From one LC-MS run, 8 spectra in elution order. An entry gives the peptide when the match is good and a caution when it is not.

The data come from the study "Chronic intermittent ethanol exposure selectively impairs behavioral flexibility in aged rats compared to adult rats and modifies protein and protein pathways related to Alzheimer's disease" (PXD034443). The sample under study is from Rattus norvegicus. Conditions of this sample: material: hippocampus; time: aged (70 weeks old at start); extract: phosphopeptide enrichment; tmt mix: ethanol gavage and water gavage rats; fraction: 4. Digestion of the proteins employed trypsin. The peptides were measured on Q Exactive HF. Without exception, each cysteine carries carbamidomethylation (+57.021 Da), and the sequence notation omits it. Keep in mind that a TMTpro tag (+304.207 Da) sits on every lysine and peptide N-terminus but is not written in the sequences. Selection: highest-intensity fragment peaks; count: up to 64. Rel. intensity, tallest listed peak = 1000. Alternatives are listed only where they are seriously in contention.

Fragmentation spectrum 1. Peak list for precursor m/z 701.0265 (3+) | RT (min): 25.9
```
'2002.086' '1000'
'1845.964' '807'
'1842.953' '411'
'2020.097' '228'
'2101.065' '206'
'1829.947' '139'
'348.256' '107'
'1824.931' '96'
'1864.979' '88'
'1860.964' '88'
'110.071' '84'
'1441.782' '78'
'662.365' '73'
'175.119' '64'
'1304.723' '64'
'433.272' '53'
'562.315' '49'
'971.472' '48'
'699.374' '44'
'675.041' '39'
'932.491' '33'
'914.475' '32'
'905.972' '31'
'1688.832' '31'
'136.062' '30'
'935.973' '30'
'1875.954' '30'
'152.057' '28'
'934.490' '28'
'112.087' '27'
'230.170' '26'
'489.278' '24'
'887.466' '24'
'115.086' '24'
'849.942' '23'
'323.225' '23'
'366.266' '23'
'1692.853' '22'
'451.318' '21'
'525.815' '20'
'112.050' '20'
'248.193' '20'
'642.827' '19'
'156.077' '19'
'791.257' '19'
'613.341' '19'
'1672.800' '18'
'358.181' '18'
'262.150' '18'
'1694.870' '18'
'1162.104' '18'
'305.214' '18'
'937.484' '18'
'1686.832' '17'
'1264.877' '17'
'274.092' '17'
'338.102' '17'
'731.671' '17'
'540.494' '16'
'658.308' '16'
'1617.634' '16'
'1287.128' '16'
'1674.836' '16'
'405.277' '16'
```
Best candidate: QEHGQS(ph)KEQVSR [0.90]
Theoretical neutral mass: 2100.0610 Da
Share of listed intensity explained: 16%
Backbone bonds with an ion: 7 of 11
From protein: Purine-rich element-binding protein gamma (Purg, A6IVT5)
Residues whose order the peaks leave open: G4-S6, K7-E8, Q9-V10
Assignments: 110.071 (immonium H) | 112.087 (immonium R-NH3) | 175.119 (y(1)) | 262.150 (y(2)) | 305.214 (intact tag) | 405.277 (a(1)) | 433.272 (b(1)) | 489.278 (y(4)) | 525.815 (y(6)(2+)) | 562.315 (b(2)) | 699.374 (b(3)) | 1304.723 (y(9)-H3PO4) | 1441.782 (y(10)-H3PO4) | 2101.065 (precursor)

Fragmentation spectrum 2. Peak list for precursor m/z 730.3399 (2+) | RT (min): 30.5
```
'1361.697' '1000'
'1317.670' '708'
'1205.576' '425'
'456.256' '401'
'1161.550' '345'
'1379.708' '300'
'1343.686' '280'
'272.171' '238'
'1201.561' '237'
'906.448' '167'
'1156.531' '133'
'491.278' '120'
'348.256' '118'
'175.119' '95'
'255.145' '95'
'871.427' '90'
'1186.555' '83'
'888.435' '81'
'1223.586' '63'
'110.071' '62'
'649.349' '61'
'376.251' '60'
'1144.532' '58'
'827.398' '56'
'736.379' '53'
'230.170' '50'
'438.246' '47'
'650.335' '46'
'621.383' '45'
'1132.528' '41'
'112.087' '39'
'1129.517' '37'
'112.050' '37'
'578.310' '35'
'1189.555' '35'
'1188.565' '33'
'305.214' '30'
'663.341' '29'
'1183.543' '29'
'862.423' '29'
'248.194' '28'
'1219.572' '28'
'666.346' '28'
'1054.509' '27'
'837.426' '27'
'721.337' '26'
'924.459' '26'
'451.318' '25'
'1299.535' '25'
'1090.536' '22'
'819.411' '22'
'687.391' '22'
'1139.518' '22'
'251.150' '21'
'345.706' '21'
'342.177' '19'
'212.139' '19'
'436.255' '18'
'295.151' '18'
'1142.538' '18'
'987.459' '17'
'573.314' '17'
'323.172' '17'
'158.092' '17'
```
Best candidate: ADSASTS(ph)PSPR [0.95]
Theoretical neutral mass: 1458.6676 Da
Share of listed intensity explained: 28%
Backbone bonds with an ion: 9 of 10
From protein: G protein-regulated inducer of neurite outgrowth 1 (Gprin1, A0A8I6AJM0)
Residues whose order the peaks leave open: P8-S9
Assignments: 112.087 (immonium R-NH3) | 158.092 (y(1)-NH3) | 175.119 (y(1)) | 255.145 (y(2)-NH3) | 272.171 (y(2)) | 305.214 (intact tag) | 342.177 (y(3)-NH3) | 348.256 (a(1)) | 376.251 (b(1)) | 438.246 (y(4)-H2O) | 456.256 (y(4)) | 491.278 (b(2)) | 578.310 (b(3)) | 649.349 (b(4)) | 721.337 (precursor-H2O(2+)) | 736.379 (b(5)) | 819.411 (b(6)-H2O) | 837.426 (b(6)) | 871.427 (y(9)-H3PO4) | 906.448 (b(7)-H3PO4) | 1090.536 (b(9)-H3PO4)

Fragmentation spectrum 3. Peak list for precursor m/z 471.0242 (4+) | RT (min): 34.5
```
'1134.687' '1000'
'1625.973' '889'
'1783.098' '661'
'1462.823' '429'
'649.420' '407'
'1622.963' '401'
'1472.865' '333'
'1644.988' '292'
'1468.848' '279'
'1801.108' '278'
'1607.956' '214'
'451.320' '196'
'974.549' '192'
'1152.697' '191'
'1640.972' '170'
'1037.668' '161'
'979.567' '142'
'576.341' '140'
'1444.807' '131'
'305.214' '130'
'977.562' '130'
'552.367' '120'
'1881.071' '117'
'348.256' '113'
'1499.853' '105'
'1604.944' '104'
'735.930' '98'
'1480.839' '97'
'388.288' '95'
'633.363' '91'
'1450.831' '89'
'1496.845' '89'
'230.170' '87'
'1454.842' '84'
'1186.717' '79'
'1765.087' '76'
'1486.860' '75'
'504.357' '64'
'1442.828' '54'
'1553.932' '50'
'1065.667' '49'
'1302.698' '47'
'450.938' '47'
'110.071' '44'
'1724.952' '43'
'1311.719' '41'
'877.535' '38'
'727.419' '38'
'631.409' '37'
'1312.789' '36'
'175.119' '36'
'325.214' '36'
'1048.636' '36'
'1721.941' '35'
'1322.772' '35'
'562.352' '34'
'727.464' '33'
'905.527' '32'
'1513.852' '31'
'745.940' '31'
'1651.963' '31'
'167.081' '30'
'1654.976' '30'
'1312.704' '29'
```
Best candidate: RDGKS(ph)PTK [0.99]
Theoretical neutral mass: 1880.0702 Da
Share of listed intensity explained: 27%
Backbone bonds with an ion: 6 of 7
From protein: Erythrocyte membrane protein band 4.1-like 2 (Epb41l2, A0A0G2K162)
Residues whose order the peaks leave open: R1-D2
Assignments: 305.214 (intact tag) | 325.214 (y(3)(2+)) | 451.320 (y(1)) | 552.367 (y(2)) | 576.341 (b(2)) | 631.409 (y(3)-H2O) | 633.363 (b(3)) | 649.420 (y(3)) | 1037.668 (a(4)) | 1048.636 (b(4)-NH3) | 1065.667 (b(4)) | 1134.687 (b(5)-H3PO4) | 1881.071 (precursor)

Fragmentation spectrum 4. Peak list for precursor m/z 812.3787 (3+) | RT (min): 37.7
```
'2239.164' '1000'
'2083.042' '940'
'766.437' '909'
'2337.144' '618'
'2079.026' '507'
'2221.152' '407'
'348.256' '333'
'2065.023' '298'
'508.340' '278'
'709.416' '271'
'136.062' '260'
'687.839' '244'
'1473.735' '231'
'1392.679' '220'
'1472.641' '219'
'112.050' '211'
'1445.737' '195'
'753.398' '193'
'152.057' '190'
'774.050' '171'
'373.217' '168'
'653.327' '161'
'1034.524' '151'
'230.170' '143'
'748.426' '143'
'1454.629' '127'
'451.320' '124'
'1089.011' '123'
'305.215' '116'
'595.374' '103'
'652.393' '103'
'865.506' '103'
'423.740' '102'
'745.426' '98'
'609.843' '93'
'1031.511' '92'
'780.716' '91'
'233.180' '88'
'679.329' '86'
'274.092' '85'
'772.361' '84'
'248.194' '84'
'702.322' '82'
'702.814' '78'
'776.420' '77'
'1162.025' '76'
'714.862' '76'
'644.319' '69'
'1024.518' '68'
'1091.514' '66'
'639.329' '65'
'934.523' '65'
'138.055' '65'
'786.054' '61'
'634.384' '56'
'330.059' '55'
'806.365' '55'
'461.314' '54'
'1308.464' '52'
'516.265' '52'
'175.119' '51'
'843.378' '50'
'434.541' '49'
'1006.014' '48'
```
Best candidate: RTNS(ph)TGGSSGNS(ph)VGGGSGK [0.75]; RT(ph)NSTGGSSGNS(ph)VGGGSGK [0.20]
Positional isomers that this scan does not fully resolve.
From protein: ELKS/Rab6-interacting/CAST family member 1 (Erc1, Q811U3)
Assignments, assuming the first: 305.215 (intact tag) | 373.217 (b(4)-H3PO4(2+)) | 423.740 (b(5)-H3PO4(2+)) | 451.320 (y(1)) | 461.314 (b(1)) | 508.340 (y(2)) | 595.374 (y(3)) | 634.384 (y(4)-H2O) | 652.393 (y(4)) | 653.327 (b(11)-H3PO4(2+)) | 702.322 (b(11)(2+)) | 709.416 (y(5)) | 745.426 (b(4)-H3PO4) | 748.426 (y(6)-H2O) | 766.437 (y(6)) | 843.378 (b(15)-H3PO4(2+)) | 865.506 (y(7)) | 934.523 (y(8)-H3PO4) | 1472.641 (b(12)-H3PO4)

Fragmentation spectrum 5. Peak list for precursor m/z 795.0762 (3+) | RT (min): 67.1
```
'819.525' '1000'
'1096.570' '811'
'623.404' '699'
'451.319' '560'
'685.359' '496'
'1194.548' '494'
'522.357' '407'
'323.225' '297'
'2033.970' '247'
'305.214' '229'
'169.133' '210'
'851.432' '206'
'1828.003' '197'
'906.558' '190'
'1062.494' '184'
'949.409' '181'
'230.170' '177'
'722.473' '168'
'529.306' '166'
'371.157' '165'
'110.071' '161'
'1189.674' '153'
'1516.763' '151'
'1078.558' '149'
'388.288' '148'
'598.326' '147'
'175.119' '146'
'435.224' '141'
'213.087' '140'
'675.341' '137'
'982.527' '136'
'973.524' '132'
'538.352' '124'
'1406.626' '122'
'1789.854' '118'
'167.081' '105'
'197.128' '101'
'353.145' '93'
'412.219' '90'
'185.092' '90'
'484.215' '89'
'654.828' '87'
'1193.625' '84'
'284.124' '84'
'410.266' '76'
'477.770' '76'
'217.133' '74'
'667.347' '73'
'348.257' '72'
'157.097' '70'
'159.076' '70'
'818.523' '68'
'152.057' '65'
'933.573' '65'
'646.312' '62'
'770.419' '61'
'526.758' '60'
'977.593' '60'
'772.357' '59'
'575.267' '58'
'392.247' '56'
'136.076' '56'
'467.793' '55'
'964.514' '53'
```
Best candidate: SHSS(ph)PSLNPDASPVTAK [0.50]; SHS(ph)SPSLNPDASPVTAK [0.45]
Positional isomers that this scan does not fully resolve.
From protein: Pleckstrin and Sec7 domain containing 3 (Psd3, A0A8I5Y8H6)
Assignments, assuming the first: 110.071 (immonium H) | 157.097 (internal PS-CO) | 159.076 (internal AS) | 167.081 (internal PS-H2O) | 169.133 (internal PV-CO) | 185.092 (internal PS) | 197.128 (internal PV) | 213.087 (internal PD) | 284.124 (internal PDA) | 305.214 (intact tag) | 371.157 (internal PDAS) | 392.247 (b(1)) | 410.266 (y(5)(2+)) | 412.219 (internal PSLN) | 435.224 (b(6)-H3PO4(2+)) | 451.319 (y(1)) | 484.215 (b(6)(2+)) | 522.357 (y(2)) | 529.306 (b(2)) | 598.326 (b(3)-H2O) | 623.404 (y(3)) | 654.828 (b(10)-H3PO4(2+)) | 685.359 (b(4)-H3PO4) | 722.473 (y(4)) | 819.525 (y(5)) | 906.558 (y(6)) | 949.409 (b(6)-H2O) | 977.593 (y(7)) | 982.527 (b(7)-H3PO4) | 1062.494 (b(7)-H2O) | 1096.570 (b(8)-H3PO4) | 1189.674 (y(9)) | 1193.625 (b(9)-H3PO4) | 1194.548 (b(8)) | 1406.626 (b(10))

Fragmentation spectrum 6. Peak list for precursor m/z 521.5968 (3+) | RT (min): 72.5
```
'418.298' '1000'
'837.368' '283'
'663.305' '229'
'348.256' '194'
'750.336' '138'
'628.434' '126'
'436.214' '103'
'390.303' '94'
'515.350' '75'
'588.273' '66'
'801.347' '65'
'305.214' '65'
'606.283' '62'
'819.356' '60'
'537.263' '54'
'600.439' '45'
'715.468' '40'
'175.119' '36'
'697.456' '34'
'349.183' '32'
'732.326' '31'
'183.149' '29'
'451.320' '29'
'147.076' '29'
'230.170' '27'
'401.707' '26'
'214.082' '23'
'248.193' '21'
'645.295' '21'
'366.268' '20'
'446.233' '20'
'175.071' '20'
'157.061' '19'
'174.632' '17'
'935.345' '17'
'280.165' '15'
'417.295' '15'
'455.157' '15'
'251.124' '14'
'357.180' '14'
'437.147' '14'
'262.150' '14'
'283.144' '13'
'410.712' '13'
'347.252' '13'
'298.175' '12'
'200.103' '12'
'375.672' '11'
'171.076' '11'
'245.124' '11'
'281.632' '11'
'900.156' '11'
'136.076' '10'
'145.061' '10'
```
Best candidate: LPISSGS(ph)TSSSR [0.95]
Theoretical neutral mass: 1561.7674 Da
Share of listed intensity explained: 76%
Backbone bonds with an ion: 9 of 11
Residues whose order the peaks leave open: S5-S7
Assignments: 145.061 (internal SG) | 147.076 (internal SS-CO) | 157.061 (internal SS-H2O) | 175.071 (internal SS) | 175.119 (y(1)) | 245.124 (y(2)-NH3) | 262.150 (y(2)) | 280.165 (internal PIS-H2O) | 298.175 (internal PIS) | 305.214 (intact tag) | 349.183 (y(3)) | 375.672 (y(8)-H3PO4(2+)) | 390.303 (a(1)) | 418.298 (b(1)) | 436.214 (y(4)) | 515.350 (b(2)) | 537.263 (y(5)) | 600.439 (a(3)) | 606.283 (y(6)-H3PO4) | 628.434 (b(3)) | 663.305 (y(7)-H3PO4) | 697.456 (b(4)-H2O) | 715.468 (b(4)) | 750.336 (y(8)-H3PO4) | 837.368 (y(9)-H3PO4) | 935.345 (y(9))

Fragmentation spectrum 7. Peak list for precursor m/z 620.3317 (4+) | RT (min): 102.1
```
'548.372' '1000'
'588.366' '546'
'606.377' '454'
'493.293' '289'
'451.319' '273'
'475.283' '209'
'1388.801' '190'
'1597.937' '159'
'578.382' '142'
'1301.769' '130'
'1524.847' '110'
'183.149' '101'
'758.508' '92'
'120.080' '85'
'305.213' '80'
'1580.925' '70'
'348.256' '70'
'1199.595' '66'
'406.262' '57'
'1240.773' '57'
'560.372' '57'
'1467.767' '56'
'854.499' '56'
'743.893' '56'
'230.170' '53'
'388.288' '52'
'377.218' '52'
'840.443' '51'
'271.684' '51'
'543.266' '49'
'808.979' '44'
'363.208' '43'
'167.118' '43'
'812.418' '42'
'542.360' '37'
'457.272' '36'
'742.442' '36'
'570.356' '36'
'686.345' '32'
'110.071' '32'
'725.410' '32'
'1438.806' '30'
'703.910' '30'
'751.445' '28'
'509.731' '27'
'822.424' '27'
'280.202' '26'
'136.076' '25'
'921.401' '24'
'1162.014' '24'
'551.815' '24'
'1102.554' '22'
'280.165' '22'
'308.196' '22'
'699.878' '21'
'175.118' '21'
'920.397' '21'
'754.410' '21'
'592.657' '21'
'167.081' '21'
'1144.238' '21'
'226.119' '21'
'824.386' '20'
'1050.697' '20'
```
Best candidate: TSLPPIS(ph)PGRYS(ph)PIPK [0.90]; TSLPPIS(ph)PGRY(ph)SPIPK [0.10]
Positional isomers that this scan does not fully resolve.
Theoretical neutral mass: 2477.2982 Da
Share of listed intensity explained: 58%
Backbone bonds with an ion: 7 of 15
From protein: Disks large homolog 2 (Dlg2, Q63622)
Residues whose order the peaks leave open: P4-S7, P8-S12, P13-I14
Assignments, assuming the first: 136.076 (immonium Y) | 305.213 (intact tag) | 308.196 (internal LPP) | 406.262 (b(1)) | 451.319 (y(1)) | 475.283 (b(2)-H2O) | 493.293 (b(2)) | 548.372 (y(2)) | 578.382 (a(3)) | 588.366 (b(3)-H2O) | 606.377 (b(3)) | 699.878 (y(9)(2+)) | 758.508 (y(4)) | 1467.767 (y(10)-H3PO4)

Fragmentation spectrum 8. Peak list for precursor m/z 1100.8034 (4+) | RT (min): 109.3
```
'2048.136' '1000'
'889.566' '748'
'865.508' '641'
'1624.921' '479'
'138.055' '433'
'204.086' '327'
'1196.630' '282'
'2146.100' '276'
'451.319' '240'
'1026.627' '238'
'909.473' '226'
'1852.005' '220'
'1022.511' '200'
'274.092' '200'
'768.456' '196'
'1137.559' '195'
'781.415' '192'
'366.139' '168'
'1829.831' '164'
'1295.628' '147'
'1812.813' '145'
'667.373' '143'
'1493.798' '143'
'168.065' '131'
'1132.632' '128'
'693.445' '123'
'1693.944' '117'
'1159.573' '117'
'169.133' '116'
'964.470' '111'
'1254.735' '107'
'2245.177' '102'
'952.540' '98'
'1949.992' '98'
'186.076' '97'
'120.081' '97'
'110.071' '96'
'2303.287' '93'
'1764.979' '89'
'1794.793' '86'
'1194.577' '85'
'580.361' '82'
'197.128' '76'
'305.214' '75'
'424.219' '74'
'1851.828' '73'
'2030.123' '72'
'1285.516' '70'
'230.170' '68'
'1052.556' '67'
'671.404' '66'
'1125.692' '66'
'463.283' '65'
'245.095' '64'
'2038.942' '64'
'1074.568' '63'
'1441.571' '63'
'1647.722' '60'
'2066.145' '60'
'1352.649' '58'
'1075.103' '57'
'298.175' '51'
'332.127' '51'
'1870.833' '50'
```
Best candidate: GTGFNQNNGTGSENFGLGVVPVSAS(ph)PSSVEVHPVLEK [0.95]
Theoretical neutral mass: 4399.1983 Da
Share of listed intensity explained: 58%
Backbone bonds with an ion: 20 of 36
From protein: YTH domain-containing family protein (Ythdf3, A6IH99)
Residues whose order the peaks leave open: G1-T2, G3-F4, S12-F15, G16-V19, P21-V22, S23-S25, P26-V29, P33-V34
Assignments: 110.071 (immonium H) | 120.081 (immonium F) | 169.133 (internal VP-CO) | 197.128 (internal VP) | 305.214 (intact tag) | 451.319 (y(1)) | 463.283 (b(2)) | 580.361 (y(2)) | 667.373 (b(4)) | 693.445 (y(3)) | 781.415 (b(5)) | 889.566 (y(5)) | 909.473 (b(6)) | 1026.627 (y(6)) | 1125.692 (y(7)) | 1137.559 (b(8)) | 1194.577 (b(9)) | 1254.735 (y(8)) | 1295.628 (b(10)) | 1352.649 (b(11)) | 1624.921 (y(12)) | 1693.944 (y(13)-H3PO4) | 1764.979 (y(14)-H3PO4) | 1812.813 (b(15)-NH3) | 1829.831 (b(15)) | 1852.005 (y(15)-H3PO4) | 1949.992 (y(15)) | 2038.942 (b(18)-H2O) | 2048.136 (y(17)-H3PO4) | 2146.100 (y(17)) | 2245.177 (y(18)) | 2303.287 (y(20)-H3PO4)